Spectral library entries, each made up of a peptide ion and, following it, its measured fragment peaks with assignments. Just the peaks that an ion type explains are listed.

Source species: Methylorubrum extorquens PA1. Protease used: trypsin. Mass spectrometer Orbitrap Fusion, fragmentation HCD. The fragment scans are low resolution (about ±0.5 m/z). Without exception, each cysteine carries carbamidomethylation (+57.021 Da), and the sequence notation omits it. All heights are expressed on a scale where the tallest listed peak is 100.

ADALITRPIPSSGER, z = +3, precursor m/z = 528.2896
(159.1,5) (a2)
(175.2,6) (y1)
(187.1,13) (b2)
(230.1,2) (a3)
(258.0,18) (b3)
(419.9,3) (b8(2+))
(448.3,3) (y4)
(535.2,3) (y5)
(550.4,45) (y10(2+))
(607.0,100) (y11(2+))
(632.3,14) (y6)
(633.4,2) (y6 13C)
(663.6,41) (y12(2+))
(699.1,58) (y13(2+))
(756.7,13) (y14(2+))
(842.6,10) (y8)
(843.5,2) (y8 13C)
(951.7,3) (b9)
Conf.: 99%